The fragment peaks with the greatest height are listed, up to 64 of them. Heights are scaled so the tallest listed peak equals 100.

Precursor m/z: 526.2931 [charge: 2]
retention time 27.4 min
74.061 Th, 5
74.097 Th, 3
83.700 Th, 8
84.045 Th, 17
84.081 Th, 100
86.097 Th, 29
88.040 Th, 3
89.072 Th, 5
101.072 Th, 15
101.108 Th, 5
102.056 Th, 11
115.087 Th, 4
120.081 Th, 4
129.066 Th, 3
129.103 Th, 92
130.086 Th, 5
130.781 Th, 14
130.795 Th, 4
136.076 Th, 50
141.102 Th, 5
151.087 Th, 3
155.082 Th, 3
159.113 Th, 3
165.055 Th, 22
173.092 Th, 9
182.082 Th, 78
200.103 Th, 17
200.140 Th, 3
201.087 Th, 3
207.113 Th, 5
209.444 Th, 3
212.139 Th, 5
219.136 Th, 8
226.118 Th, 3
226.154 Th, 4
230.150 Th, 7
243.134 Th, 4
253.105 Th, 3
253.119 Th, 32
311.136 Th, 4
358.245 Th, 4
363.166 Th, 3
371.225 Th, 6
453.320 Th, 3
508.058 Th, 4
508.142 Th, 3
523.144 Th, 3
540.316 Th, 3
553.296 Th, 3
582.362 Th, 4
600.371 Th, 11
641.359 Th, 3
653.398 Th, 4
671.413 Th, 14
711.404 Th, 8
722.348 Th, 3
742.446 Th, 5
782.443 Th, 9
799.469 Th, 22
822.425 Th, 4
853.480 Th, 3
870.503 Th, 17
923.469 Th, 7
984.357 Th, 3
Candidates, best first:
1) KTKLEAQAY	99%
Backbone bonds with an ion: 6 of 8
Neutral mass: 1050.572 Da
Order not fixed by the main ion series: K1-T2, L4-E5
Peak identities:
182.08 y1
253.12 y2
230.15 b2
358.25 b3
600.37 b5
671.41 b6
799.47 b7
870.50 b8
363.17 y3-H2O
212.14 b2-H2O
453.32 b4-H2O
582.36 b5-H2O
653.40 b6-H2O
782.44 b7-NH3
853.48 b8-NH3
101.11 a1
173.09 int. EA-CO
200.10 int. AQ
201.09 int. EA
243.13 int. LE
74.06 imm. T
84.05 imm. E-H2O
84.08 imm. K-NH3
86.10 imm. L/I
101.07 imm. Q
102.06 imm. E
136.08 imm. Y

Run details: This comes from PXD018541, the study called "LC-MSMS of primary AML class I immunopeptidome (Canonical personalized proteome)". Species: Homo sapiens. Sample details: material: leukemic blasts; clinical group: acute myeloid leukemia; extract: MHC class I peptides. Digestion protocol: none (no protease). Measurements were performed with Q Exactive HF as the instrument.